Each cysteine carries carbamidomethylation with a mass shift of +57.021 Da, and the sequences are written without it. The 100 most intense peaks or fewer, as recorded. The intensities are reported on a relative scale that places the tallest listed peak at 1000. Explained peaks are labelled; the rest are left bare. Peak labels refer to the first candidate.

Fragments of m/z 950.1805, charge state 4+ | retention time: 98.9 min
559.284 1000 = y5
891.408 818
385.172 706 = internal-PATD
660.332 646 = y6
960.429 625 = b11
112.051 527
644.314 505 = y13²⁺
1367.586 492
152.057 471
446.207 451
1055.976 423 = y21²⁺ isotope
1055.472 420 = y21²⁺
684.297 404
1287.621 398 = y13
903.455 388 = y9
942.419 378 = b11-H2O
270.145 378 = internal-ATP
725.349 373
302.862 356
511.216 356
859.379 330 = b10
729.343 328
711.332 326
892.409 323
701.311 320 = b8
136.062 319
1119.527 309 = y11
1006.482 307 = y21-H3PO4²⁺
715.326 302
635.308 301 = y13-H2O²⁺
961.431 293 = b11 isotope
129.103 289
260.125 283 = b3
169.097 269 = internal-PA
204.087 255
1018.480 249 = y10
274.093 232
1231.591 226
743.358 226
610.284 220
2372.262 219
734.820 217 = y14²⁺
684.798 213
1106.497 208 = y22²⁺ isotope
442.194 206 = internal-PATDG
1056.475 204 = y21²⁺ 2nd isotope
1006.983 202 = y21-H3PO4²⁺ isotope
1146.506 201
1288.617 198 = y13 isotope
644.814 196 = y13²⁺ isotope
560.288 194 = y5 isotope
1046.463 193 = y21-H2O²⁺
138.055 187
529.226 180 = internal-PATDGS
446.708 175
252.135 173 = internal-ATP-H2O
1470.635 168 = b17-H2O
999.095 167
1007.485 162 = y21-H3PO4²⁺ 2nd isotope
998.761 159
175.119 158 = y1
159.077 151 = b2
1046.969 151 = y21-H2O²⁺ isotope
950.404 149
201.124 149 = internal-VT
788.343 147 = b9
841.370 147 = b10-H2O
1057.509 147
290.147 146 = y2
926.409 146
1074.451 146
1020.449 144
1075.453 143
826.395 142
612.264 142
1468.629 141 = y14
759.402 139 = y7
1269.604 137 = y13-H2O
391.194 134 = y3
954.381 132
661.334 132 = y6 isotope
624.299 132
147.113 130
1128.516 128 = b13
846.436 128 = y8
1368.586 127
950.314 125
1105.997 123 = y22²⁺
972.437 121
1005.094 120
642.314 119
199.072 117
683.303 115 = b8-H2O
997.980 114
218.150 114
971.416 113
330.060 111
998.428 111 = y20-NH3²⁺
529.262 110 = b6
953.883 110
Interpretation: SATPATDGSATPATDGSVTPATDGSIT(ph)PATDGSVTPATDR, probability 0.55; else SATPATDGSATPATDGSVTPATDGSITPAT(ph)DGSVTPATDR, probability 0.40
These differ only in where the modification sits.
Source protein: CaM kinase-like vesicle-associated protein (CAMKV, Q8NCB2) | Residues: 385-424

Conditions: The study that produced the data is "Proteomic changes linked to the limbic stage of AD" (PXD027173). Sample species: Homo sapiens. For digestion, trypsin was used. MS/MS on Q Exactive HF, fragmentation by HCD.